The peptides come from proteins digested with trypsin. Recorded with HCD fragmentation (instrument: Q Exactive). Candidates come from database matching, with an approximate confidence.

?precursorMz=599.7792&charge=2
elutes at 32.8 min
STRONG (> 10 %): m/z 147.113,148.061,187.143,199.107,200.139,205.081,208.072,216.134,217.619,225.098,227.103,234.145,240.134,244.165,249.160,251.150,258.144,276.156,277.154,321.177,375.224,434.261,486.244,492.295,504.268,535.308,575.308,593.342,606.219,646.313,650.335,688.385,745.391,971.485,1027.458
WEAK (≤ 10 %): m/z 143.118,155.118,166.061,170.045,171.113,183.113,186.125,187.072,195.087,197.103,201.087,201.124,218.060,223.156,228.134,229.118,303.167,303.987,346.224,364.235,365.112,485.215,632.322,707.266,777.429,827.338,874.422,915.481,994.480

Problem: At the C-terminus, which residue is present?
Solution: Glutamate, E.

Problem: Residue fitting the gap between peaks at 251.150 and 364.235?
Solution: Difference 113.085, in line with leucine or isoleucine (L/I) (residue mass 113.084).

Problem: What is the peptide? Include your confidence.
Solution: {"HLIQTPSGC[+57.0215]GE": 0.99}

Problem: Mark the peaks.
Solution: y1 at 148.061, y2 at 205.081, y3 at 365.112, y6 at 606.219, y7 at 707.266, b2 at 251.150, b3 at 364.235, b4 at 492.295, b5 at 593.342, b7 at 777.429, b9 at 994.480, y2-H2O at 187.072, b3-H2O at 346.224, a2 at 223.156

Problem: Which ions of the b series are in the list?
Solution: b2, b3, b4, b5, b7 and b9.

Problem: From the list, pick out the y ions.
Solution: y1, y2, y3, y6 and y7.

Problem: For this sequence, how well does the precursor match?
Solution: Computed m/z 599.7797, giving -0.8 ppm error.